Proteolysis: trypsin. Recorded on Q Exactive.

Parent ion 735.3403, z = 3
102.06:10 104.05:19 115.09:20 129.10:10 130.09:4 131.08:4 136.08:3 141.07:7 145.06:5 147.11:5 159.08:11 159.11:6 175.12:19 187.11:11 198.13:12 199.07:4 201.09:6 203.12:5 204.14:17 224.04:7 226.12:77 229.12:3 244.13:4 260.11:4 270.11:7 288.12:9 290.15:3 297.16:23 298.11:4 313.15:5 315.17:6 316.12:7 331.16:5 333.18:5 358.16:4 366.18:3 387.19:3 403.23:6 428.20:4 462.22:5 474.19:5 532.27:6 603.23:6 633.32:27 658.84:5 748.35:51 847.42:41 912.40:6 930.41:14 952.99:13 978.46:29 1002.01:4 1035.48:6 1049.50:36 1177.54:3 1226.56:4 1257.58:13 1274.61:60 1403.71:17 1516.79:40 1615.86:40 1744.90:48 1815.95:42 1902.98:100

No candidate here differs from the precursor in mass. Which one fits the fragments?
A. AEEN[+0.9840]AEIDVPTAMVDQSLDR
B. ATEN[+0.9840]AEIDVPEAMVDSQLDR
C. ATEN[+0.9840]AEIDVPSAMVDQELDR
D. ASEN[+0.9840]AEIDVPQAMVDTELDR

D.

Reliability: very high
Interpreted peaks:
y11: 1274.61
y6: 748.35
y7: 847.42
y9: 1049.50
y8: 978.46
y5: 633.32
int PQA: 297.16
y1: 175.12
immonium M: 104.05
b9: 930.41
y11-NH3: 1257.58
b2: 159.08
immonium E: 102.06
b3: 288.12
int EN[+0.9840]A: 316.12
b2-H2O: 141.07
b3-H2O: 270.11
b9-H2O: 912.40
y4: 532.27
y3: 403.23
b6: 603.23
b5: 474.19
b12: 1226.56
a2: 131.08
int PQAM: 428.20
int EN[+0.9840]A-H2O: 298.11
y2: 290.15
y10: 1177.54